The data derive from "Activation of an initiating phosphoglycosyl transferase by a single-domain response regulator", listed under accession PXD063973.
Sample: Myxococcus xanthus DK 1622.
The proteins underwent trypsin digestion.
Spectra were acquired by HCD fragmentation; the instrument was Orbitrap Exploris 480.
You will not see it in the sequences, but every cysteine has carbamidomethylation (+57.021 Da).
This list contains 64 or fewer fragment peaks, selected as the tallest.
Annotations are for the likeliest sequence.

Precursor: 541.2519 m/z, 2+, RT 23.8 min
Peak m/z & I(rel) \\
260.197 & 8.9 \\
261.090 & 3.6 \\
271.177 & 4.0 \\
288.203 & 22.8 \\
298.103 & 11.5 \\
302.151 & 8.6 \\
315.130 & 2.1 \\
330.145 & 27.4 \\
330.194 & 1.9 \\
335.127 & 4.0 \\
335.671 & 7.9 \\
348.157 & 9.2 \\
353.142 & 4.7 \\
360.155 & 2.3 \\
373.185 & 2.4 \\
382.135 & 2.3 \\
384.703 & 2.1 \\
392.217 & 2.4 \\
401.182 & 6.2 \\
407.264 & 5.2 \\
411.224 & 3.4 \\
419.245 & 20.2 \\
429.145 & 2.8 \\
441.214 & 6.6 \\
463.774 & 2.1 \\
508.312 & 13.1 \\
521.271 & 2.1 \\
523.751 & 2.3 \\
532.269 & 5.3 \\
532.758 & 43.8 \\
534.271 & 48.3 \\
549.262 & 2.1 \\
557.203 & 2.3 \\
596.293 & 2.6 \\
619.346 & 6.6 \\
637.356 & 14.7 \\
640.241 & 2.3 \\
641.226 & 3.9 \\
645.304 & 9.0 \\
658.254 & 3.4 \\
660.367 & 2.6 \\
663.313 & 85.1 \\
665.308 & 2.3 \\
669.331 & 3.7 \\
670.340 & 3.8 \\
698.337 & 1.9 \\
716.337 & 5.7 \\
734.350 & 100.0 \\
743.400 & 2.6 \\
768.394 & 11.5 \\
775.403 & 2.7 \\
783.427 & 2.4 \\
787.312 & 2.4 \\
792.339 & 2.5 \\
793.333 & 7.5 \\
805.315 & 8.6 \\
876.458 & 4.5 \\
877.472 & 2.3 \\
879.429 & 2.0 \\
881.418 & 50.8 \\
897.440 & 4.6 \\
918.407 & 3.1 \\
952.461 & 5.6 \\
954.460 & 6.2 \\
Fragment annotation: [(288.203, "y2+ +LR"), (419.245, "y3+ +M"), (534.271, "y4+ +D"), (663.313, "y5+ +E"), (734.350, "y6+ +A"), (881.418, "y7+ +F"), (441.214, "y7++"), (952.461, "y8+ +A"), (348.157, "b3+ +EAF"), (271.177, "y2-NH3+"), (645.304, "y5-H2O+"), (716.337, "y6-H2O+"), (330.145, "b3-H2O+"), (401.182, "b4-H2O+")]
Peptide call: EAFAEDMLR (prob. 99%)
Monoisotopic mass: 1080.4910 Da
Matched intensity: 61%
Backbone bonds with an ion: 7 of 8
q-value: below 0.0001
Taxon: Myxococcus xanthus
Measured neutral mass: 1080.489 Da
Order not fixed by the main ion series: L8-R9